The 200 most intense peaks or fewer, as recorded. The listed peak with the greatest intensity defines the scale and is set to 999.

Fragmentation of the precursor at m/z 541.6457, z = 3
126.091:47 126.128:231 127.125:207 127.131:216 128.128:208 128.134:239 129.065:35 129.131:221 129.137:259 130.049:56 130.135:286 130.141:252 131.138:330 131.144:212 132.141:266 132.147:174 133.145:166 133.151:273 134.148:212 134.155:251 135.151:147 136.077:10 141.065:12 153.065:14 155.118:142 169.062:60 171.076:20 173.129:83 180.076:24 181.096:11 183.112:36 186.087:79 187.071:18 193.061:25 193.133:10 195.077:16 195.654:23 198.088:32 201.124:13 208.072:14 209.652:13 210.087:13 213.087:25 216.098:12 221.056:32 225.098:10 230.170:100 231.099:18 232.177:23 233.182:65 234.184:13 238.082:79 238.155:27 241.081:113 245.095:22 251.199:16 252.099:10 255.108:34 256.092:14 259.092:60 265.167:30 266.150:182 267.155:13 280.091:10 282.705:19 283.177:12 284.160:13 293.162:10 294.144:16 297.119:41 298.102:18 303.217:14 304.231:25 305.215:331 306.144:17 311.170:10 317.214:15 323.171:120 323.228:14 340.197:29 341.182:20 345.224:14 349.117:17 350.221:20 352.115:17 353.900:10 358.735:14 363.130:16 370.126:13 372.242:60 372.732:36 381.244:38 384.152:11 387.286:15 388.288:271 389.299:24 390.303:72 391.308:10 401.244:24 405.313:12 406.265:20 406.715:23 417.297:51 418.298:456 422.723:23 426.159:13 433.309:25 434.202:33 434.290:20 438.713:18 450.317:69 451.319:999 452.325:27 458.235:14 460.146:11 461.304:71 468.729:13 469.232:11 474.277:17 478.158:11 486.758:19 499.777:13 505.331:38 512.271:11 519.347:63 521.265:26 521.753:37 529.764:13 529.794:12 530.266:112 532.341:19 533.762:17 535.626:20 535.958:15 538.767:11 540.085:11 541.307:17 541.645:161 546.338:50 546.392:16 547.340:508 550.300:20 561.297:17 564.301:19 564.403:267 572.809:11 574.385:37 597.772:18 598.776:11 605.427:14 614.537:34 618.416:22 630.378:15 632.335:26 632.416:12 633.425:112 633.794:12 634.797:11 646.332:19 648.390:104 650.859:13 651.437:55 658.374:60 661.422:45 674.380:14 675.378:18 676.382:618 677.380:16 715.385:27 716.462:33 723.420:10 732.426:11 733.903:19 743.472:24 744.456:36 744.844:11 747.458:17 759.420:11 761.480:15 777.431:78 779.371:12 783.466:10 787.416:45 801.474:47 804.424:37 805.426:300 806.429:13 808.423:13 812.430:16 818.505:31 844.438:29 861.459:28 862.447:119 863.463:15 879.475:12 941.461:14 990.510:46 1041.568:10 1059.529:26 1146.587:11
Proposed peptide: [TMTpro]-LEEEGQS[Dehydrated]LK[TMTpro] (fairly confident)
Mods: a TMTpro tag on the N-terminus, dehydration on S7 and a TMTpro tag on K9; Elemental formula: C59[13C]14H121N13[15N]4O23; Calculated mass: 1621.9172 Da; Precursor mass error: -1.2 ppm; Matched intensity: 74%; Bond coverage: 8 of 8; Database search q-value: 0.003; Order not fixed by the main ion series: none
Marked peaks:
451.319: y1
676.382: b3
547.340: b2
418.298: b1
305.215: intact tag
131.138: tag reporter
805.426: b4
130.135: tag reporter
133.151: tag reporter
564.403: y2
132.141: tag reporter
129.137: tag reporter
130.141: tag reporter
134.155: tag reporter
128.134: tag reporter
126.128: tag reporter
129.131: tag reporter
127.131: tag reporter
131.144: tag reporter
134.148: tag reporter
128.128: tag reporter
127.125: tag reporter
132.147: tag reporter
133.145: tag reporter
541.645: precursor 3+
135.151: tag reporter
155.118: internal-S[Dehydrated]L-CO
862.447: b5
241.081: internal-EE-H2O
633.425: y3
648.390: a3
186.087: internal-GQ
777.431: a4
390.303: a1
519.347: a2
658.374: b3-H2O
169.062: internal-EG-H2O
372.242: y4-H2O 2+
259.092: internal-EE
801.474: y5-NH3
990.510: b6
787.416: b4-H2O
381.244: y4 2+
744.456: y4-NH3
183.112: internal-S[Dehydrated]L
372.732: y4-NH3 2+
255.108: internal-GQS[Dehydrated]
198.088: internal-QS[Dehydrated]
818.505: y5
844.438: b5-H2O
452.325: y1 iso1
1059.529: b7
433.309: y1-H2O
180.076: internal-QS[Dehydrated]-H2O
743.472: y4-H2O
401.244: y5-NH3 2+
434.290: y1-NH3
282.705: y2 2+
231.099: internal-EE-CO
187.071: internal-EG
474.277: y6 2+
546.392: y2-H2O
677.380: b3 iso1
317.214: y3 2+
761.480: y4
806.429: b4 iso1
529.794: y7-H2O 2+
384.152: internal-EGQS[Dehydrated]
391.308: a1 iso1
311.170: internal-QS[Dehydrated]L
293.162: internal-QS[Dehydrated]L-H2O

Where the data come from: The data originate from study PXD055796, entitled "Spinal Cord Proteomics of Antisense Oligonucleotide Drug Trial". Sample species: Homo sapiens. Sample details: run type: fraction series; material: spinal cord tissue; extract: high-pH reversed-phase peptide fraction; fraction: 58. Peptides were generated by digestion with trypsin. Fragmentation by HCD; spectra measured on Orbitrap Astral.